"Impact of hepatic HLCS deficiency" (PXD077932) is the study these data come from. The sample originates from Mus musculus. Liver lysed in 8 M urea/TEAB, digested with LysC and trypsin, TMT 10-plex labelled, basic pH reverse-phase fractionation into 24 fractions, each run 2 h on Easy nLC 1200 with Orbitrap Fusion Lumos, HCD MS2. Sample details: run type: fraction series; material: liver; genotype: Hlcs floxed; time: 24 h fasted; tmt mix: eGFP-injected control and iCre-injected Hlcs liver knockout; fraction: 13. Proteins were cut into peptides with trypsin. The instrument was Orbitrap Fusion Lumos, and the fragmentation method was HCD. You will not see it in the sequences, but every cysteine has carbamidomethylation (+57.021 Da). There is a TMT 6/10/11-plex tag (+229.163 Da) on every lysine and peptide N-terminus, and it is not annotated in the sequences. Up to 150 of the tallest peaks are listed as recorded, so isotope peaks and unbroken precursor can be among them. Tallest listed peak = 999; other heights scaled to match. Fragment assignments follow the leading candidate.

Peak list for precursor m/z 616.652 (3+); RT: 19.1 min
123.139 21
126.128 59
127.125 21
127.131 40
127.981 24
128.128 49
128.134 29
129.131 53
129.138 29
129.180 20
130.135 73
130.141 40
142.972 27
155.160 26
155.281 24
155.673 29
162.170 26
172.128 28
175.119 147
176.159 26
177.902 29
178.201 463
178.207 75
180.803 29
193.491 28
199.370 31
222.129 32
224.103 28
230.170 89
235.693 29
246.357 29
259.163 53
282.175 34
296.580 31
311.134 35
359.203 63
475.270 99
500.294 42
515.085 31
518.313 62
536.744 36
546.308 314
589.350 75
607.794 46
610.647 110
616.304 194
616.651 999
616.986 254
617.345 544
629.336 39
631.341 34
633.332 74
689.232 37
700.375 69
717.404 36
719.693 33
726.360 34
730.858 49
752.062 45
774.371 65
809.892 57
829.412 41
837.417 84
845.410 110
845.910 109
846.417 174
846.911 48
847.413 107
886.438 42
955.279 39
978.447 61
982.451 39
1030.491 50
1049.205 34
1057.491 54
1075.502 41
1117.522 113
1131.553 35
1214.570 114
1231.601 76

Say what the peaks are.
175.119 y1, 259.163 y4 2+, 717.404 y6, 359.203 y6 2+, 1231.601 y12, 730.858 y15 2+, 774.371 y16 2+, 475.270 b3, 546.308 b4, 1131.553 b11, 837.417 b16 2+, 500.294 y4-NH3, 629.336 y5-NH3, 700.375 y6-NH3, 829.412 y7-NH3, 886.438 y8-NH3, 1030.491 y10-NH3, 1117.522 y11-NH3, 1214.570 y12-NH3, 607.794 y12-NH3 2+, 518.313 a4, 610.647 prec-H2O 3+, 616.651 prec 3+, 230.170 cleaved tag, 126.128 reporter ion, 127.125 reporter ion, 127.131 reporter ion, 128.128 reporter ion, 128.134 reporter ion, 129.131 reporter ion, 129.138 reporter ion, 130.135 reporter ion, 130.141 reporter ion, 616.986 prec 3+ isotope

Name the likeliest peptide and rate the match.
  ASSAAPSGSGEAESVRR (prob. 0.99)

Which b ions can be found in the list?
b3, b4, b11 and b16.

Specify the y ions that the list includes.
y1, y4, y6, y12, y15 and y16.

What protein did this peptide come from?
Pantothenate kinase 2, mitochondrial (Pank2, Q7M753), residues 54 to 70.